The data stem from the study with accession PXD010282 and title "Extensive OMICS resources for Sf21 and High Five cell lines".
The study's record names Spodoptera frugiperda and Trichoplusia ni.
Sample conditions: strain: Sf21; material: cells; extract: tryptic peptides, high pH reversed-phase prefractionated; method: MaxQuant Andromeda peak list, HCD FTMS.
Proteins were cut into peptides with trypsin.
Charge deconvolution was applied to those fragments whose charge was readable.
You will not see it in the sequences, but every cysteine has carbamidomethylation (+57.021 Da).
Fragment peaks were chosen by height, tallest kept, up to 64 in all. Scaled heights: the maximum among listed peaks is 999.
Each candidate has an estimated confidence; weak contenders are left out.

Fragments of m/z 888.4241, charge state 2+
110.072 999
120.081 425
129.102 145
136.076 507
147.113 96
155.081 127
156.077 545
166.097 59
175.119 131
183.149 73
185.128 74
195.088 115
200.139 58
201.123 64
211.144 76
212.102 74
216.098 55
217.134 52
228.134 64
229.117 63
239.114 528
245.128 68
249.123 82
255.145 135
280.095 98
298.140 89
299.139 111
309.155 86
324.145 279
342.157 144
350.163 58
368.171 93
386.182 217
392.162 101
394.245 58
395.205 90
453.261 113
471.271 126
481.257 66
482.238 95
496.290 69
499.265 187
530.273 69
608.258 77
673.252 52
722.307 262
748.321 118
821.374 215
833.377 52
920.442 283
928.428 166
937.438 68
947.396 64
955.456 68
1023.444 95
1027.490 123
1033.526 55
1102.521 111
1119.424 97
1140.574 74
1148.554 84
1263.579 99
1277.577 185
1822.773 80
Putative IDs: {"HTFIPEAFTSDFQVH": "99%"}
Chemical formula: C83H114N20O24
Precursor mass error: +1.2 ppm
Cleavages seen: 7 of 14
Termini: one end was not made by the enzyme
Order taken from the database: H1-T2, P5-F8, T9-D11, F12-Q13
Fragment matches: 110.072 -> immonium H | 120.081 -> immonium F | 156.077 -> y1 | 239.114 -> b2 | 255.145 -> y2 | 298.140 -> int PEA | 368.171 -> b3-H2O | 386.182 -> b3 | 471.271 -> a4 | 481.257 -> b4-H2O | 499.265 -> b4 | 530.273 -> y4 | 833.377 -> y7 | 1277.577 -> y11